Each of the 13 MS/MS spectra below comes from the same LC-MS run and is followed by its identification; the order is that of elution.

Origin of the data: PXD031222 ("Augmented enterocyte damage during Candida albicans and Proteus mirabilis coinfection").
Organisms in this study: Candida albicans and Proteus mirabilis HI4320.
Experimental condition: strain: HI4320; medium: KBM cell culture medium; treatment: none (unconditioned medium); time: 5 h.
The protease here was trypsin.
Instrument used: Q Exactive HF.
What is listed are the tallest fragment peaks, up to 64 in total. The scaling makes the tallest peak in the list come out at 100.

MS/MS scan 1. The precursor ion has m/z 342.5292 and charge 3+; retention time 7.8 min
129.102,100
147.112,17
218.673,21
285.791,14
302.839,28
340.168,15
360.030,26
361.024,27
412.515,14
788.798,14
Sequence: KKVHEQEK (prob. 90%)
Molecular formula: C44H76N14O14
Precursor mass error: -0.8 ppm
Observed mass: 1024.566 Da
What each peak is: 129.102 b2^2, 147.112 y1

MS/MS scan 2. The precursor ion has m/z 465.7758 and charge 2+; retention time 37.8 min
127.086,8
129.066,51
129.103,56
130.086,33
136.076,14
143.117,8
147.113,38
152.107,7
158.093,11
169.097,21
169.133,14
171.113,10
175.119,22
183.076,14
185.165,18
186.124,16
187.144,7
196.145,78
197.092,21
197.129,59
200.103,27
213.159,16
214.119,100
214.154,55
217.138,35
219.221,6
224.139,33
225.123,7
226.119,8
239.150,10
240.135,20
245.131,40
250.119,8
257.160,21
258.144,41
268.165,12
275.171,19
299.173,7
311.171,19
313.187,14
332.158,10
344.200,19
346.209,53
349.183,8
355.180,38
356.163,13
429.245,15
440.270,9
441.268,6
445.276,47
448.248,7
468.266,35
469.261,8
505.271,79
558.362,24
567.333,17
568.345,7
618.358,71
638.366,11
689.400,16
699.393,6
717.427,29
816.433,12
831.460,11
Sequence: QIMLVAQK (prob. 99%)
Molecular formula: C41H75N11O11S
Precursor mass error: +0.2 ppm
Observed mass: 929.537 Da
What each peak is: 129.103 y1-18, 130.086 y1-17, 147.113 y1, 214.154 a2, 224.139 b2-18, 225.123 b2-17, 257.160 y2-18, 258.144 y2-17, 275.171 y2, 299.173 int VAQ, 344.200 int MLV, 346.209 y3, 355.180 b3-18, 356.163 b3-17, 445.276 y4, 468.266 b4-18, 558.362 y5, 567.333 b5-18, 638.366 b6-18, 689.400 y6

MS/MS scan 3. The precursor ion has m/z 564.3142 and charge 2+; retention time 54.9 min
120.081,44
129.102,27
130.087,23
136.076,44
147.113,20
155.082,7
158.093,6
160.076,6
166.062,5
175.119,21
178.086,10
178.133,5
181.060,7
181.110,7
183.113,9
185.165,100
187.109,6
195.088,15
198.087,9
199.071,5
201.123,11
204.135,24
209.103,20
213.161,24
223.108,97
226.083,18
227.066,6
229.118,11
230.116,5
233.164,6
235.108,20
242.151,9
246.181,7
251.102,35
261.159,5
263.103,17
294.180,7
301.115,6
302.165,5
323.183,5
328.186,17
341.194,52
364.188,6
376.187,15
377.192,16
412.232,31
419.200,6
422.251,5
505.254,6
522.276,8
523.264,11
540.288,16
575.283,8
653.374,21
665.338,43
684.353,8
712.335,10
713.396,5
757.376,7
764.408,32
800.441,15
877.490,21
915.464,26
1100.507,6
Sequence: VLDFLQAHGK (prob. 99%)
Molecular formula: C52H82N14O14
Precursor mass error: +0.3 ppm
Observed mass: 1126.614 Da
What each peak is: 120.081 immonium F, 129.102 y1-18, 130.087 y1-17, 147.113 y1, 185.165 a2, 187.109 y2-17, 204.135 y2, 213.161 b2, 323.183 y3-18, 328.186 b3, 341.194 y3, 376.187 int LDF, 412.232 y4, 523.264 y5-17, 540.288 y5, 653.374 y6, 800.441 y7, 915.464 y8

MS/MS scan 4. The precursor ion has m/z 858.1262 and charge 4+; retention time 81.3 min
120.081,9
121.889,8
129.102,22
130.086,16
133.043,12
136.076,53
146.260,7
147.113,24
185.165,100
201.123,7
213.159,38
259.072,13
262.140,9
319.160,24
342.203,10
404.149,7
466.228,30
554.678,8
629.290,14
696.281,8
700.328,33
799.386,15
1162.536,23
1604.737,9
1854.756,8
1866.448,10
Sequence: LVEM(ox)GGIGHTSC(cam)LYTDQDNC(cam)PEHVAYFGDK (prob. 90%)
Molecular formula: C146H217N39O51S3
Precursor mass error: +0.3 ppm
Observed mass: 3428.476 Da
What each peak is: 120.081 immonium F, 129.102 y1-18, 130.086 y1-17, 133.043 immonium C(cam), 136.076 immonium Y, 147.113 y1, 185.165 a2, 213.159 b2, 262.140 y2, 319.160 y3, 342.203 b3, 466.228 y4, 629.290 y5, 700.328 y6, 1162.536 y10

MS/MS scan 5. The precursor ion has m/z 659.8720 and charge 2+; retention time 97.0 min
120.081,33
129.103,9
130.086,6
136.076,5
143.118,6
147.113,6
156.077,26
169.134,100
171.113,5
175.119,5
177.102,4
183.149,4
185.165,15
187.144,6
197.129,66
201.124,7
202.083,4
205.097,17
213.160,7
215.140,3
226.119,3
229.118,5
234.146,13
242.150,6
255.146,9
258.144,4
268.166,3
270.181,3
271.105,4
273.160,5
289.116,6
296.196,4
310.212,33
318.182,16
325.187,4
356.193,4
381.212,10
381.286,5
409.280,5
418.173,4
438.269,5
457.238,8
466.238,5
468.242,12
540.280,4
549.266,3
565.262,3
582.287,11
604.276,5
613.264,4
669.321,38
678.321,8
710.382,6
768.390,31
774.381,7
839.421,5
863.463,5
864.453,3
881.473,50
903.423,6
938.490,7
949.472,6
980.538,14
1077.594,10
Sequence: AGLPVLVSNSFSK (prob. 99%)
Molecular formula: C60H99N15O18
Precursor mass error: +0.1 ppm
Observed mass: 1317.729 Da
What each peak is: 120.081 immonium F, 129.103 y1-18, 130.086 y1-17, 147.113 y1, 234.146 y2, 242.150 b3, 268.166 int GLP, 271.105 int SNS-18, 289.116 int SNS, 310.212 int LPV, 381.212 y3, 409.280 int PVLV, 438.269 b5, 468.242 y4, 565.262 y5-17, 582.287 y5, 669.321 y6, 768.390 y7, 863.463 y8-18, 864.453 y8-17, 881.473 y8, 980.538 y9, 1077.594 y10

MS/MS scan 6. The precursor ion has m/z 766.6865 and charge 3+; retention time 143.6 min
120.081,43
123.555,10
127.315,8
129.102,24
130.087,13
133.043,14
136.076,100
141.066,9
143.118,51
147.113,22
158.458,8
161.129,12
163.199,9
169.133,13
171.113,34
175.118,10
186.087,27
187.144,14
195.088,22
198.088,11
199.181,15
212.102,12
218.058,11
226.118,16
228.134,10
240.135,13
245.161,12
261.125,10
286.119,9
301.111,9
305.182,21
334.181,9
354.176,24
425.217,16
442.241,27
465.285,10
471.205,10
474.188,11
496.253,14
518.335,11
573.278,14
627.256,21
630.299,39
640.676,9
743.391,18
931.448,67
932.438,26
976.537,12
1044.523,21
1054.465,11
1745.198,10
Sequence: GLGC(cam)ANAFDANYLGMLGMHGTK (prob. 90%)
Molecular formula: C98H152N28O30S3
Precursor mass error: -0.6 ppm
Observed mass: 2297.038 Da
What each peak is: 120.081 immonium F, 129.102 y1-18, 130.087 y1-17, 133.043 immonium C(cam), 136.076 immonium Y, 143.118 a2, 147.113 y1, 171.113 b2, 186.087 int AN, 195.088 int HG, 218.058 int GC(cam), 228.134 b3, 305.182 y3, 425.217 y4-17, 442.241 y4, 573.278 y5, 627.256 b7-17, 630.299 y6, 743.391 y7, 931.448 y9, 1044.523 y10

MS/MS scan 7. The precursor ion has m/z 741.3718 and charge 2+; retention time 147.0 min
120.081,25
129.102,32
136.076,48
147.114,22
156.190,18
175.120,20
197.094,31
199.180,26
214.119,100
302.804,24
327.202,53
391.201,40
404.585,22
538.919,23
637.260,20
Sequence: VNLLEYIDMPM(ox)K (prob. 85%)
Molecular formula: C66H108N14O20S2
Precursor mass error: -1.0 ppm
Observed mass: 1480.729 Da
What each peak is: 129.102 y1-18, 136.076 immonium Y, 147.114 y1, 197.094 b2-17, 214.119 b2, 327.202 b3, 391.201 y3, 637.260 y5

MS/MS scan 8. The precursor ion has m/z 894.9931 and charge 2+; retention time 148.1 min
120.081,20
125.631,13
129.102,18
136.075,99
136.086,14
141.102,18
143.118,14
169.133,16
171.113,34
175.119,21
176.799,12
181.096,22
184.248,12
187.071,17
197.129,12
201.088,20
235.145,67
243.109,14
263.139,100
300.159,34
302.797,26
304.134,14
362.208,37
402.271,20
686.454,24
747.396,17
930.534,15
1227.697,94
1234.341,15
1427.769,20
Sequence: VYVAEPTVEDTIAILR (prob. 90%)
Molecular formula: C81H133N19O26
Precursor mass error: +2.6 ppm
Observed mass: 1787.972 Da
What each peak is: 136.075 immonium Y, 143.118 int VA-28, 171.113 int VA, 175.119 y1, 201.088 int AE, 235.145 a2, 263.139 b2, 362.208 b3, 686.454 y6, 930.534 y8, 1227.697 y11, 1427.769 y13

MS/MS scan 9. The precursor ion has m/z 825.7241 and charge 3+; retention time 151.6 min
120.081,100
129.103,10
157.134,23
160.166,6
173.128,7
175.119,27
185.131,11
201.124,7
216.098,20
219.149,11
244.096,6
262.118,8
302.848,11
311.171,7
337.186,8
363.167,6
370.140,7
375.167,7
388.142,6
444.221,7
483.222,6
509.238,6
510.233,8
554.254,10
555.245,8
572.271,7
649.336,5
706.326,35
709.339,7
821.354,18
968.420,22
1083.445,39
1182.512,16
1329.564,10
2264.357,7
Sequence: LAGDNTIVFTNFVDFDSSYGHR (prob. 90%)
Molecular formula: C111H159N29O36
Precursor mass error: +0.1 ppm
Observed mass: 2474.150 Da
What each peak is: 120.081 immonium F, 157.134 a2, 175.119 y1, 185.131 b2, 216.098 int NT, 262.118 int NF, 363.167 int FTN, 509.238 int FVDF, 510.233 int FTNF, 554.254 b6-18, 555.245 b6-17, 572.271 b6, 706.326 y6, 821.354 y7, 968.420 y8, 1083.445 y9, 1182.512 y10, 1329.564 y11

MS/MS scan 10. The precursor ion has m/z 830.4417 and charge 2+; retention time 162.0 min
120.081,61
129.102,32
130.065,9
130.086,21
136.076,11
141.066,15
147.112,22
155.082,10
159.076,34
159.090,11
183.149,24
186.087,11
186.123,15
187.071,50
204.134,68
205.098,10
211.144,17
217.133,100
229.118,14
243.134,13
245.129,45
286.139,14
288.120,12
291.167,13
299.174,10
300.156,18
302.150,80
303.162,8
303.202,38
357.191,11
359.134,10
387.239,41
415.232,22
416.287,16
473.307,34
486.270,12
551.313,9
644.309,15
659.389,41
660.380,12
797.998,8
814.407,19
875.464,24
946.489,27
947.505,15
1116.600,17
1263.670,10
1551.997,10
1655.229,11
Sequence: GELPFGLATDWGLVGK (prob. 99%)
Molecular formula: C78H118N18O22
Precursor mass error: +1.2 ppm
Observed mass: 1658.869 Da
What each peak is: 120.081 immonium F, 129.102 y1-18, 130.086 y1-17, 147.112 y1, 159.076 a2, 159.090 immonium W, 183.149 int LP-28, 186.123 y2-18, 187.071 b2, 204.134 y2, 205.098 int FG, 211.144 int LP, 217.133 int PF-28, 243.134 int EL, 245.129 int PF, 288.120 int ATD, 300.156 b3, 302.150 int PFG, 303.202 y3, 357.191 int WGL, 359.134 int DWG, 415.232 int LPFG, 416.287 y4, 473.307 y5, 486.270 int PFGLA, 659.389 y6, 875.464 y8, 946.489 y9, 1116.600 y11, 1263.670 y12

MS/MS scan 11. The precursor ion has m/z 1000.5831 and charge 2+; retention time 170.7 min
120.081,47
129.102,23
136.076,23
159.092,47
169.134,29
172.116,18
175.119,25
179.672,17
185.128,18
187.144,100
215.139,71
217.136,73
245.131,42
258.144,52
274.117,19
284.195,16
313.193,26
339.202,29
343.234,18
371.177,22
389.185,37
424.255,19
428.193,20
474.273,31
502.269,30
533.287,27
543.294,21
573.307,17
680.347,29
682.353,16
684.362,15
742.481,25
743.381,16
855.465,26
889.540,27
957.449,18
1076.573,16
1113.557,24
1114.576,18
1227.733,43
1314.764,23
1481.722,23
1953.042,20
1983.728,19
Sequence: MISGILASPGIAFGQALLLK (prob. 90%)
Molecular formula: C93H158N22O24S
Precursor mass error: -1.2 ppm
Observed mass: 1999.152 Da
What each peak is: 120.081 immonium F, 129.102 y1-18, 217.136 a2, 245.131 b2, 258.144 int ISG, 284.195 int GIL, 339.202 int PGIA, 371.177 b4-18, 389.185 b4, 474.273 a5, 502.269 b5, 543.294 int PGIAFG, 742.481 y7, 1227.733 y12, 1314.764 y13

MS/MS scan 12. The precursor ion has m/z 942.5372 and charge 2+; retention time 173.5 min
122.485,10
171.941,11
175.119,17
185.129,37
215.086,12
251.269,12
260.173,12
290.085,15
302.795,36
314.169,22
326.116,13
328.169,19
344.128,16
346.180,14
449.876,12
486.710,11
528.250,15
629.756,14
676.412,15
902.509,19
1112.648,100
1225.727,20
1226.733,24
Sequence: LAEMTLLPIPEFQLLR (prob. 90%)
Molecular formula: C88H146N20O23S
Precursor mass error: +0.4 ppm
Observed mass: 1883.060 Da
What each peak is: 175.119 y1, 185.129 b2, 314.169 b3, 328.169 int MTL-18, 346.180 int MTL, 528.250 b5-18, 676.412 y5, 902.509 y7, 1112.648 y9, 1225.727 y10, 1226.733 y10+i

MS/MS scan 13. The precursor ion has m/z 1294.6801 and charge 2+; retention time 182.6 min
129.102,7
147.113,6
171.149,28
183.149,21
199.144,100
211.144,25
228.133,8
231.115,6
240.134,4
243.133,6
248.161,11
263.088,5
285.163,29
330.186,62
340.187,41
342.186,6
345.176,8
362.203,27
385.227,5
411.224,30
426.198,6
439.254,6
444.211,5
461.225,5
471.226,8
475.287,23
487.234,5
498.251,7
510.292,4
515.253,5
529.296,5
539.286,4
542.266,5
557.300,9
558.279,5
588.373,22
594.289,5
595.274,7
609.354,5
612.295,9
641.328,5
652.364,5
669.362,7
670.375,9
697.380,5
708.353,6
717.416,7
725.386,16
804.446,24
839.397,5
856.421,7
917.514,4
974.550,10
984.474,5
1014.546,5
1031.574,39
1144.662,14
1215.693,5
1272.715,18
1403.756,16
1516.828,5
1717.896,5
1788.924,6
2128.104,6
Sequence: VVMMPLEASNLMGAIGGISELLNTK (prob. 99%)
Molecular formula: C112H194N28O35S3
Precursor mass error: +1.3 ppm
Observed mass: 2587.346 Da
What each peak is: 129.102 y1-18, 147.113 y1, 171.149 a2, 183.149 int PL-28, 199.144 b2, 211.144 int PL, 228.133 int NL, 231.115 int VM, 243.133 int LE, 248.161 y2, 263.088 int MM, 330.186 b3, 340.187 int PLE, 342.186 int MPL, 345.176 y3-17, 362.203 y3, 411.224 int PLEA, 461.225 b4, 471.226 int MPLE, 475.287 y4, 558.279 b5, 588.373 y5, 612.295 int PLEASN, 717.416 y6, 804.446 y7, 974.550 y9, 1014.546 y10-17, 1031.574 y10, 1144.662 y11, 1215.693 y12, 1272.715 y13, 1403.756 y14, 1516.828 y15, 1717.896 y17